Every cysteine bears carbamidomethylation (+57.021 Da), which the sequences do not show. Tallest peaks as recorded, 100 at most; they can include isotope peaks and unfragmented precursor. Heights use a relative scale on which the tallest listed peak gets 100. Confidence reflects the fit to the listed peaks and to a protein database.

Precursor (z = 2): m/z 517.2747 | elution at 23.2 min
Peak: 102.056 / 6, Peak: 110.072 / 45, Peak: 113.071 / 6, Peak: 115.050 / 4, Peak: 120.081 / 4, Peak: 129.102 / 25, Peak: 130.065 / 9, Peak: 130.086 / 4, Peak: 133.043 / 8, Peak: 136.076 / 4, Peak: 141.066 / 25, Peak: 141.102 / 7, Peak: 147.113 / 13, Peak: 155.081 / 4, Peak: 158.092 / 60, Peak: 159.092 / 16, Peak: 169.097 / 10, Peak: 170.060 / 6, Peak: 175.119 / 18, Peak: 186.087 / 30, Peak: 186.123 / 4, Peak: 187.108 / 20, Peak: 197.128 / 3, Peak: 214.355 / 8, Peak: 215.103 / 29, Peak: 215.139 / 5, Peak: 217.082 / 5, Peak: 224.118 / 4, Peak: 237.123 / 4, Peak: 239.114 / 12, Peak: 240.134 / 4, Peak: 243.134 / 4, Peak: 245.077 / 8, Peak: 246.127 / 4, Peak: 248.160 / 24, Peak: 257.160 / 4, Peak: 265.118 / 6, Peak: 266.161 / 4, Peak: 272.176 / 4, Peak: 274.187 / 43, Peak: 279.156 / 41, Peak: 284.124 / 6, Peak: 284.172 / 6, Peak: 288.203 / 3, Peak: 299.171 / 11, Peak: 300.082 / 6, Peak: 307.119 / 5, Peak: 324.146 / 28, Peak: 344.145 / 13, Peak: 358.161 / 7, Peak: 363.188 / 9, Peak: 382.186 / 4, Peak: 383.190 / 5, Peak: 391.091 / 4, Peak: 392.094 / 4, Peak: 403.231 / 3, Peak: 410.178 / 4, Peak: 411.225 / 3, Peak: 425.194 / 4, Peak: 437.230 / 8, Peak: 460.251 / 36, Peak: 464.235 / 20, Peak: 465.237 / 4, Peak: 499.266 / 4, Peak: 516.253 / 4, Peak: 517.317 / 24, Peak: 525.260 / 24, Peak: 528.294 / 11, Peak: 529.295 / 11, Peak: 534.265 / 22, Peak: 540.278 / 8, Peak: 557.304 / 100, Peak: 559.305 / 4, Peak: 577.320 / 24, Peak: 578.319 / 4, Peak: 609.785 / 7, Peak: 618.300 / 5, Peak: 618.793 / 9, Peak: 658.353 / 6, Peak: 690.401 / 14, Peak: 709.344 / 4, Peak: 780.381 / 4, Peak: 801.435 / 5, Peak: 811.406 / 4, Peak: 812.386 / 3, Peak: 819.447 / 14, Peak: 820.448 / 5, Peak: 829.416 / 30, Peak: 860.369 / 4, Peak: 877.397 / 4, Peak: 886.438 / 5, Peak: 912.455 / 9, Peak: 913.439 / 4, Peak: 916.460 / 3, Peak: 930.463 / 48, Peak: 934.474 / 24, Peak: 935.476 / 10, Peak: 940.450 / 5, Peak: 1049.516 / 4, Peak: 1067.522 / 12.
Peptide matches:
1) VDELLTDTK: 99%
Monoisotopic mass: 1032.5339 Da
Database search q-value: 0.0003
Species: Xenopus laevis
Peak identities: y1 = 147.113, y2 = 248.160, y3 = 363.188, y4 = 464.235, y5 = 577.320, y6 = 690.401, y7 = 819.447, y8 = 934.474, b2 = 215.103, b3 = 344.145, y1-H2O = 129.102, y1-NH3 = 130.086, y5-H2O = 559.305, y7-H2O = 801.435, y8-H2O = 916.460, a2 = 187.108, immonium E = 102.056, y4 M+1 = 465.237, y5 M+1 = 578.319, y7 M+1 = 820.448, y8 M+1 = 935.476
Apparently also in the isolation window: NALWHTGNTPGEVR [z=3] - y1 = 175.119, b2 = 186.087, y2 = 274.187, b3 = 299.171, y3 = 403.231, y4 = 460.251, y5 = 557.304, y6 = 658.353, b7 = 780.381, y8 = 829.416, y9 = 930.463, y10 = 1067.522

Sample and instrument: The analysed material came from Xenopus laevis. Sample conditions: material: calvaria bone (frontoparietal); time: stage NF60 (metamorphic tadpole). Enzyme: trypsin. MS2 spectra: HCD, acquired on Q Exactive HF-X.